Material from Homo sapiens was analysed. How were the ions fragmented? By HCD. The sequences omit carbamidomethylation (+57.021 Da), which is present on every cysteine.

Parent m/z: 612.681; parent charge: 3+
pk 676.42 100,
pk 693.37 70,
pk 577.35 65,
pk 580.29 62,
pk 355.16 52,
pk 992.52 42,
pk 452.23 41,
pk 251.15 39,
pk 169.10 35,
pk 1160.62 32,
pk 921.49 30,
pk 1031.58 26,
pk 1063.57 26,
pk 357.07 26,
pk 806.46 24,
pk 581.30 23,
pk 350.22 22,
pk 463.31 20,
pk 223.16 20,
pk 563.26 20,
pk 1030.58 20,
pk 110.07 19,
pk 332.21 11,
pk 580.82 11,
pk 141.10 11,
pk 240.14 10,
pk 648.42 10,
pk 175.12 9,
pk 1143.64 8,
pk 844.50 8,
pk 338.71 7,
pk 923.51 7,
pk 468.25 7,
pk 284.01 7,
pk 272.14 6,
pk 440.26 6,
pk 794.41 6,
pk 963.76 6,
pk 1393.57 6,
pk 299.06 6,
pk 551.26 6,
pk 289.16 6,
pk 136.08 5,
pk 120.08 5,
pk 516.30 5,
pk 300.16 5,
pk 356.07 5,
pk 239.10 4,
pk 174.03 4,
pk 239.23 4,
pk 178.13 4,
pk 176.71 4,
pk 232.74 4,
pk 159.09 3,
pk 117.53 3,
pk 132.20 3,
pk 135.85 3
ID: HIVLNVPAADLLQYNR, probability 99%
Modified residues: none
Elemental formula: C83H134N24O23
Marked peaks:
110.07,imm. H
136.08,imm. Y
141.10,internal PA-28
169.10,internal PA
175.12,y1
223.16,a2
240.14,internal PAA
251.15,b2
272.14,y2-17
289.16,y2
300.16,internal ADL
332.21,b3-18
338.71,b6(2+)
350.22,b3
355.16,internal PAAD
452.23,y3
463.31,b4
468.25,internal PAADL
563.26,y4-17
577.35,b5
580.29,y4
580.82,y10(2+)
648.42,a6
676.42,b6
693.37,y5
806.46,y6
844.50,b8
921.49,y7
992.52,y8
1030.58,b10
1063.57,y9
1160.62,y10